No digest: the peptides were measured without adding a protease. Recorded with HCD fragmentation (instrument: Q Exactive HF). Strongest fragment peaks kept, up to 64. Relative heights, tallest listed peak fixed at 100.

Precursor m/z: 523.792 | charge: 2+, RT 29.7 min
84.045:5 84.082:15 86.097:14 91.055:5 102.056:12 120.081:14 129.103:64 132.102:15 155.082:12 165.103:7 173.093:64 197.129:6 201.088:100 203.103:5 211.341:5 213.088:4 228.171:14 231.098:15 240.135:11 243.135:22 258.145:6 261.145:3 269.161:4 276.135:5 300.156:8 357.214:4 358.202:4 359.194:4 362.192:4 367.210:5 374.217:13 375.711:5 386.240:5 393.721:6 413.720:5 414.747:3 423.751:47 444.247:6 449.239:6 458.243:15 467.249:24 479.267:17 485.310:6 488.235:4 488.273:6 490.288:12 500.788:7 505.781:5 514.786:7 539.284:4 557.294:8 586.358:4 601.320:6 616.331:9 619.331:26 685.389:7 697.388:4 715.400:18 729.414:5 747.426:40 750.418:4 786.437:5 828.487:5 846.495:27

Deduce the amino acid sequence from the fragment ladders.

The neutral mass calculated from the precursor m/z 523.792 and charge 2+ is 1045.569 Da.

The y ladder begins at 19.018 (water plus a proton) and is read from the C-terminus:
y1 132.102: +113.084 = L/I
y2 261.145: +129.043 = E
y3 362.192: +101.047 = T
y4 490.288: +128.096 = K
y5 619.331: +129.043 = E
y6 747.426: +128.095 = K
y7 846.495: +99.069 = V
Remainder from the last y ion to MH+: 200.08 = tentatively A + E, or C + P, order unknown

The b series goes from the N-terminus, and its starting value is a proton (1.007):
b2 201.088: +200.081 = tentatively A + E, or C + P, order unknown
b3 300.156: +99.068 = V
b5 557.294: +257.138 = tentatively E + K, or R + T, order unknown
b6 685.389: +128.095 = K
b7 786.437: +101.048 = T
MH+ minus water minus the last b ion: 242.13 = tentatively E + L/I, or K + N, order unknown

Reading, N- to C-terminus: <gap 200.081>VKEKTEL (unresolved stretches are given as masses). L is written for L/I.

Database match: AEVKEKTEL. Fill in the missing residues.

200.081: AE, 200.080 by calculation
Peptide mass: 1045.566 Da (calculated).

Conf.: 99%
Peak identities: 132.10: y1, 261.15: y2, 362.19: y3, 490.29: y4, 619.33: y5, 747.43: y6, 374.22: y6^2, 846.50: y7, 423.75: y7^2, 488.27: y8^2, 201.09: b2, 300.16: b3, 557.29: b5, 685.39: b6, 786.44: b7, 393.72: b7^2, 458.24: b8^2, 243.14: y2-H2O, 601.32: y5-H2O, 729.41: y6-H2O, 828.49: y7-H2O, 414.75: y7-H2O^2, 479.27: y8-H2O^2, 539.28: b5-H2O, 449.24: b8-H2O^2, 173.09: a2, 514.79: precursor-H2O^2, 203.10: internal TE-CO, 213.09: internal TE-H2O, 228.17: internal VK, 231.10: internal TE, 240.14: internal KE-H2O, 258.15: internal KE, 357.21: internal EVK, 359.19: internal EKT, 386.24: internal KEK, 485.31: internal VKEK, 488.24: internal EKTE, 84.05: E-H2O immonium, 84.08: K-NH3 immonium, 86.10: L/I immonium, 102.06: E immonium